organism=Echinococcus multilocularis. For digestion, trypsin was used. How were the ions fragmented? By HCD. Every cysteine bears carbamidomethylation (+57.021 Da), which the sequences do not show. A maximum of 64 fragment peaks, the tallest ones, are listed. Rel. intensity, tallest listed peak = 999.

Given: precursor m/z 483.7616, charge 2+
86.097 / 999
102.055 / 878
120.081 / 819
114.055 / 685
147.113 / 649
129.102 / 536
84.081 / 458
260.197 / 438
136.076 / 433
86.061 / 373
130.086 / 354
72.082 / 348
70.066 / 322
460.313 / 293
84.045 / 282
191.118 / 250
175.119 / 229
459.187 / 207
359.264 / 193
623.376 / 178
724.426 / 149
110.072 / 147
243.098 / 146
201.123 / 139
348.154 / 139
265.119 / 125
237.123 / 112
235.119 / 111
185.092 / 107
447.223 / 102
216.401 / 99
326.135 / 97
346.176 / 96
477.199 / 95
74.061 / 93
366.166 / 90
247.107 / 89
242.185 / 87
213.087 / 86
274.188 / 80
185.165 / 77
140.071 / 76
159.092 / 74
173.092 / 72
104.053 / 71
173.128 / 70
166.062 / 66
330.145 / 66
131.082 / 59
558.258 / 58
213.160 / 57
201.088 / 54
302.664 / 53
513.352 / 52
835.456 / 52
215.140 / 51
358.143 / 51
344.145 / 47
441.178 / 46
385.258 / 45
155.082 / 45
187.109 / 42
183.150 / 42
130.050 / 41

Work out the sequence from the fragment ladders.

Precursor m/z = 483.7616, charge = 2+, neutral mass = 965.509 Da.

y ions read from the C-terminal end; the starting point is water plus a proton (19.018):
y1 147.113: +128.095 = K
y2 260.197: +113.084 = L/I
y3 359.264: +99.067 = V
y4 460.313: +101.049 = T
y5 623.376: +163.063 = Y
y6 724.426: +101.050 = T
Subtract the last y ion from the whole peptide (MH+): 242.09 = a gap, perhaps N + Q

The b ions, taken from the N-terminus, build up from a proton (1.007):
b1 114.055: +113.048 = A with the terminal +42.01
b2 243.098: +129.043 = E
b3 344.145: +101.047 = T

The matched peptide is (ac)-AETYTVLK, calculated mass 965.507 Da. The mass differences alone cannot distinguish L from I.

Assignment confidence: 99%
Peak identities: {"72.082": "imm. V", "74.061": "imm. T", "84.045": "imm. E-H2O", "84.081": "imm. K-NH3", "86.061": "a1", "86.097": "imm. L/I", "102.055": "imm. E", "114.055": "b1", "129.102": "y1-H2O", "130.086": "y1-NH3", "136.076": "imm. Y", "147.113": "y1", "173.128": "internal TV-CO", "185.165": "internal VL-CO", "201.123": "internal TV", "213.160": "internal VL", "237.123": "internal TY-CO", "242.185": "y2-H2O", "243.098": "b2", "247.107": "internal TY-H2O", "260.197": "y2", "265.119": "internal TY", "326.135": "b3-H2O", "344.145": "b3", "348.154": "internal TYT-H2O", "359.264": "y3", "366.166": "internal TYT", "460.313": "y4", "623.376": "y5", "724.426": "y6", "835.456": "y7-H2O"}